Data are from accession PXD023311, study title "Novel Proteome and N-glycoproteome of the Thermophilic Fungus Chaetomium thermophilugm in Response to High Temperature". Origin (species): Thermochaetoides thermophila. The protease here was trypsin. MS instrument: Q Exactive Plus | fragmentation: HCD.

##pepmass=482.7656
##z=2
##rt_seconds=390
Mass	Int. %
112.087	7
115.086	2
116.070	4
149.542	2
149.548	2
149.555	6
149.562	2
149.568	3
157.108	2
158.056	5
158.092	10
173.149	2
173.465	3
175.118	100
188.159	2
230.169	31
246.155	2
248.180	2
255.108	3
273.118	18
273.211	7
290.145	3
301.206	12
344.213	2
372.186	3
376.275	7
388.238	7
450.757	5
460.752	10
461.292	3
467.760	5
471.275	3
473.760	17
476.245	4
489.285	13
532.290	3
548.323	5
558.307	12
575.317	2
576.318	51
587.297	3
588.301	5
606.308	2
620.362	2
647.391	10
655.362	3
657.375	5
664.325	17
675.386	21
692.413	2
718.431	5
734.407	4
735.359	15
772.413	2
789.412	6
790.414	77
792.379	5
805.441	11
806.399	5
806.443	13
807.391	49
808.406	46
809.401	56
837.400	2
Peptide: (tmt)-ASTSVDR (confidence 99%)
Mods: a TMT 6/10/11-plex tag on the N-terminus
Theoretical neutral mass: 963.5188 Da
Precursor error: -2.2 ppm
Neutral mass: 963.517 Da
Interpreted peaks:
175.118,y1
290.145,y2
476.245,y4
664.325,y6
301.206,b1
388.238,b2
489.285,b3
576.318,b4
675.386,b5
790.414,b6
157.108,y1-H2O
158.092,y1-NH3
273.118,y2-NH3
372.186,y3-NH3
471.275,b3-H2O
558.307,b4-H2O
657.375,b5-H2O
273.211,a1
461.292,a3
548.323,a4
647.391,a5
473.760,parent-H2O²⁺
112.087,immonium R-NH3
230.169,whole tag